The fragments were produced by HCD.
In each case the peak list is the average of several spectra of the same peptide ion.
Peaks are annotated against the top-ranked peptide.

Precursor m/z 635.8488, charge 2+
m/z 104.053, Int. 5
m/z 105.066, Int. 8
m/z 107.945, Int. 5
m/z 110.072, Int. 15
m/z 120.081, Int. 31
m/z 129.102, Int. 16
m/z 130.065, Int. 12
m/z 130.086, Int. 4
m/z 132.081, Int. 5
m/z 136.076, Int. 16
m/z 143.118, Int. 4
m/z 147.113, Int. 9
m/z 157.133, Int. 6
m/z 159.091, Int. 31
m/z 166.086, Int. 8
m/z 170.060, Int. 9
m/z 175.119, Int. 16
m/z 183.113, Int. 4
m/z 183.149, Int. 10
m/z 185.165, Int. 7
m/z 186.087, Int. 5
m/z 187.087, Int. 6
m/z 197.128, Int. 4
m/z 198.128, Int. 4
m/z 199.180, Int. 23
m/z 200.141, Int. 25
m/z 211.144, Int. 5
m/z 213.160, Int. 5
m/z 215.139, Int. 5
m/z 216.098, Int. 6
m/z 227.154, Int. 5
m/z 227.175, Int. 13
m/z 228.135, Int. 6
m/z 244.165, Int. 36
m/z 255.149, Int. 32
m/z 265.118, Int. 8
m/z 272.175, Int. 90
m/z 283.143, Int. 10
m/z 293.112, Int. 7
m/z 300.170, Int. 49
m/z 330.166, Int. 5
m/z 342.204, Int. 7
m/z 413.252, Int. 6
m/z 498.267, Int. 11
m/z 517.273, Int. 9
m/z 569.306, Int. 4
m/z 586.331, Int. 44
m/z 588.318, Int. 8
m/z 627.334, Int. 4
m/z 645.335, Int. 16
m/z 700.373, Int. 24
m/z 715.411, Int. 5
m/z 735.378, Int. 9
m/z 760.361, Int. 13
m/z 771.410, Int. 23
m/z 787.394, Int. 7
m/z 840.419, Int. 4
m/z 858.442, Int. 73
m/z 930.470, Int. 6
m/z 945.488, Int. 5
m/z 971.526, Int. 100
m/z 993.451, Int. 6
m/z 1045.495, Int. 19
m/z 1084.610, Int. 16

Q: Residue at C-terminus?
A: The residue is arginine (R).

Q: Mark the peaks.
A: imm W (159.091) | y1 (175.119) | int AN (186.087) | int LL-CO (199.180) | int IN-CO (200.141) | int LL (227.175) | int IN (228.135) | a2 (272.175) | int ANP (283.143) | b2 (300.170) | b3 (413.252) | y5-NH3 (569.306) | y5 (586.331) | prec-NH3^2+ (627.334) | y6 (700.373) | y7 (771.410) | y8 (858.442) | y9 (971.526) | y10 (1084.610)

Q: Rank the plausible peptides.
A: WLLSANPSINR, probability 99%

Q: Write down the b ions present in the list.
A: b2 and b3.

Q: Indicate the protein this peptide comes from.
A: Glycerol-3-phosphate acyltransferase (plsB, P0A7A7), residues 715 to 725.